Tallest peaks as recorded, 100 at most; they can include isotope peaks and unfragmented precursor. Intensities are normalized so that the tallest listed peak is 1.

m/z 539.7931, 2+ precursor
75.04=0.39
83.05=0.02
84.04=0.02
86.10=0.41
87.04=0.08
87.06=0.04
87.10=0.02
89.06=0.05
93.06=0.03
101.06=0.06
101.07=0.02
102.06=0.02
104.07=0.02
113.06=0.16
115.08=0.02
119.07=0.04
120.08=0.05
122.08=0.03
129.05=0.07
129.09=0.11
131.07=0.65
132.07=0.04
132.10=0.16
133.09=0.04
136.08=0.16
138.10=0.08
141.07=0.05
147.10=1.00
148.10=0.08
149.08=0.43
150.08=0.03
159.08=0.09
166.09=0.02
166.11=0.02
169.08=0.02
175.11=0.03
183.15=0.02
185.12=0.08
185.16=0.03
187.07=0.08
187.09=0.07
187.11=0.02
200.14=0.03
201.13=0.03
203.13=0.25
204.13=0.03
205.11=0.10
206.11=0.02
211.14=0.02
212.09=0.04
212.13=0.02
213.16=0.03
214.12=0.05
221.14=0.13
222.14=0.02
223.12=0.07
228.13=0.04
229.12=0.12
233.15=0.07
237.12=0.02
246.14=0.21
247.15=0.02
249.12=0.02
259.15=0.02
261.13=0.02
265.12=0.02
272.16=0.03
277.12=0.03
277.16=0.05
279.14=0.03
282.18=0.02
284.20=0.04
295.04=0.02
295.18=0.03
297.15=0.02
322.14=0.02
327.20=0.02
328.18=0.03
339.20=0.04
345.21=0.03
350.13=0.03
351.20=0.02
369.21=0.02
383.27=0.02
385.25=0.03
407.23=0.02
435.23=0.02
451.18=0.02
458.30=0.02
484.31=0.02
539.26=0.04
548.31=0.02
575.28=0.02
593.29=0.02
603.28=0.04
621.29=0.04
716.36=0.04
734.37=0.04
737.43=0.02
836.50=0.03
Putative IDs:
1. GEYTGLLVNL [99%]
Molecular formula: C49H79N11O16; Theoretical neutral mass: 1077.5706 Da; Protein's organism: Homo sapiens; Neutral mass: 1077.572 Da
Assigned peaks: 132.10 (y1) | 246.14 (y2) | 345.21 (y3) | 458.30 (y4) | 187.07 (b2) | 350.13 (b3) | 451.18 (b4) | 621.29 (b6) | 734.37 (b7) | 228.13 (y2-H2O) | 229.12 (y2-NH3) | 327.20 (y3-H2O) | 328.18 (y3-NH3) | 603.28 (b6-H2O) | 716.36 (b7-H2O) | 159.08 (a2) | 322.14 (a3) | 593.29 (a6) | 272.16 (TGL internal) | 284.20 (GLL internal) | 383.27 (GLLV internal) | 385.25 (TGLL internal) | 435.23 (YTGL internal) | 84.04 (E-H2O immonium) | 86.10 (L/I immonium) | 87.06 (N immonium) | 102.06 (E immonium) | 136.08 (Y immonium) | 87.10 (L/I immonium iso1) | 247.15 (y2 iso1)

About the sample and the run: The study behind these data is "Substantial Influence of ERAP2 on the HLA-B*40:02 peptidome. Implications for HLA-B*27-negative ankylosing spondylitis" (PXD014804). The biological material was derived from Homo sapiens. Conditions of this sample: strain: HMy2.C1R transfected with HLA-B*40:02; material: B lymphoblastoid cells; extract: HLA class I-bound peptides (W6/32 immunoaffinity, acid elution). The peptides were measured without protease digestion. For these measurements the instrument was Q Exactive and fragmentation was done by HCD.